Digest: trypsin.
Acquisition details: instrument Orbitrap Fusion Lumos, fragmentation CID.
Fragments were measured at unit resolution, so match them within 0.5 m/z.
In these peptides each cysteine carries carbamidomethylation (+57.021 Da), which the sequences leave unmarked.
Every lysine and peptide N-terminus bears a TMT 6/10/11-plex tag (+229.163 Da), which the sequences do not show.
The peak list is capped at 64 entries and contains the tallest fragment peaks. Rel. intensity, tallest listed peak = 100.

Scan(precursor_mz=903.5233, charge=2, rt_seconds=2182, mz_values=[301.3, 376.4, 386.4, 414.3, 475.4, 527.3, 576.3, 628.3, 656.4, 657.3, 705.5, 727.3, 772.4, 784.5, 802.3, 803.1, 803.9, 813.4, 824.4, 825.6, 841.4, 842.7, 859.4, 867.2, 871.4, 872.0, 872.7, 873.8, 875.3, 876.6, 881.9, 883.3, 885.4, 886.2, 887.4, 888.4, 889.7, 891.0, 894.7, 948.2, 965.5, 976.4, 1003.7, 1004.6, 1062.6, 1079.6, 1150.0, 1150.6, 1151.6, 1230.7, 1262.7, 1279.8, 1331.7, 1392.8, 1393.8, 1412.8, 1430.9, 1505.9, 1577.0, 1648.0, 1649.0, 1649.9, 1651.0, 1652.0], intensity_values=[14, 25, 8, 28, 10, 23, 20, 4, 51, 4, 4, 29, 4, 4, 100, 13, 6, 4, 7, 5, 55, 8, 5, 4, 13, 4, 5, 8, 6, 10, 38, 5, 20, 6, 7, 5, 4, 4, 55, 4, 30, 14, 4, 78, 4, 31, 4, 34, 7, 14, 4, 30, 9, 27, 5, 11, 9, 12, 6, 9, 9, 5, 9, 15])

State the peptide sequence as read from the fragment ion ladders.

At charge 2+, a precursor m/z of 903.5233 gives a neutral mass of 1805.032 Da.

y series from the C-terminal end, starting value H2O + H+ (19.018):
y1 376.4: +357.4 = K(+229.16)
y2 475.4: +99.0 = V
y3 576.3: +100.9 = T
y4 705.5: +129.2 = E
y5 802.3: +96.8 = P
y6 965.5: +163.2 = Y
y7 1079.6: +114.1 = N
y8 1150.6: +71.0 = A
y9 1279.8: +129.2 = E
y10 1392.8: +113.0 = L/I
y11 1505.9: +113.1 = L/I
From: last y ion; to: whole peptide (MH+); difference: 300.1 = A with the terminal +229.16

The b ladder begins at 1.007 (a proton) and is read from the N-terminus:
b1 301.3: +300.3 = A with the terminal +229.16
b2 414.3: +113.0 = L/I
b3 527.3: +113.0 = L/I
b4 656.4: +129.1 = E
b5 727.3: +70.9 = A
b6 841.4: +114.1 = N
b7 1004.6: +163.2 = Y
b9 1230.7: +226.1 = possibly E + P, or L/I + L/I (order not shown)
b10 1331.7: +101.0 = T
b11 1430.9: +99.2 = V
Spacing between the final b ion and MH+ minus water: 357.1 = K(+229.16)

The peptide matched here is AILEANYPETVK; its mass is calculated as 1805.034 Da. These steps cannot tell L from I.

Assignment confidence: 99%
Fragment assignments: 301.3 b(1); 376.4 y(1); 386.4 a(2); 414.3 b(2); 475.4 y(2); 527.3 b(3); 576.3 y(3); 628.3 a(4); 656.4 b(4); 657.3 b(4) M+1; 705.5 y(4); 727.3 b(5); 784.5 y(5)-H2O; 802.3 y(5); 824.4 b(6)-NH3; 841.4 b(6); 894.7 prec-H2O^2; 965.5 y(6); 1004.6 b(7); 1062.6 y(7)-NH3; 1079.6 y(7); 1150.6 y(8); 1151.6 y(8) M+1; 1230.7 b(9); 1262.7 y(9)-NH3; 1279.8 y(9); 1331.7 b(10); 1392.8 y(10); 1393.8 y(10) M+1; 1412.8 b(11)-H2O; 1430.9 b(11); 1505.9 y(11)